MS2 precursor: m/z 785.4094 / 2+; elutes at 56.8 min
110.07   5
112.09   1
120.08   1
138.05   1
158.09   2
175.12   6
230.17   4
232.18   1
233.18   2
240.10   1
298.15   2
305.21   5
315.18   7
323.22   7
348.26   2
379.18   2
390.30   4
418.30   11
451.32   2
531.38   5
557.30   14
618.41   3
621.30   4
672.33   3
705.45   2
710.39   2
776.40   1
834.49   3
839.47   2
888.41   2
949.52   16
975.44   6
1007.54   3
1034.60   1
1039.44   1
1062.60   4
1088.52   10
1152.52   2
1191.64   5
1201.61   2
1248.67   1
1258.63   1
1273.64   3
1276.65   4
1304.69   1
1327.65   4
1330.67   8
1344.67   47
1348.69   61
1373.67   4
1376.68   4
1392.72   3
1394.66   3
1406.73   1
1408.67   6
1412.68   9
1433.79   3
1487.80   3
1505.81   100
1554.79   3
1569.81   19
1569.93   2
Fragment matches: y1 +R = 175.12 | y3 +GM[Oxidation] = 379.18 | y5 +IE = 621.30 | y9 = 1039.44 | y10 +L = 1152.52 | b1 +[TMTpro]-L = 418.30 | b2 +L = 531.38 | b3 +S = 618.41 | b4 +S = 705.45 | b5 +E = 834.49 | b6 +D = 949.52 | b7 +I = 1062.60 | b8 +E = 1191.64 | b9 +G = 1248.67 | y1-NH3 = 158.09 | y3-CH4SO = 315.18 | y5-CH4SO = 557.30 | y6-CH4SO = 672.33 | y8-CH4SO = 888.41 | y9-CH4SO = 975.44 | y10-CH4SO = 1088.52 | a1 = 390.30 | a7 = 1034.60 | parent-H2O^2 = 776.40 | parent = 1569.81 | Imm-R-NH3 = 112.09 | cleaved tag = 305.21
Best hit: [TMTpro]-LLSSEDIEGM[Oxidation]R
P(correct): 0.99
Next best: none in contention
Mods: a TMTpro tag on the N-terminus and oxidation on M10; Precursor mass error: +0.1 ppm; Backbone bonds with an ion: 10 of 10; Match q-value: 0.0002; Neutral mass: 1568.804 Da; Residues the ladder does not order: none

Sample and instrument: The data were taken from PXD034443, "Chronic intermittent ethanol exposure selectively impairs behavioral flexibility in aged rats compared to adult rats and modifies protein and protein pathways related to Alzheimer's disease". The sample analysed here came from Rattus norvegicus. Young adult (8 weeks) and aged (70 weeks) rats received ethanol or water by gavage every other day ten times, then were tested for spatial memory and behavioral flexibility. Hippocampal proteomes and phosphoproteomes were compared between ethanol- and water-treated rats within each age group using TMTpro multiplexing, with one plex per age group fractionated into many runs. Sample details: material: hippocampus; time: aged (70 weeks old at start); tmt mix: ethanol gavage and water gavage rats; fraction: 20. Enzyme: trypsin. The mass spectrometer used for acquisition was Q Exactive HF.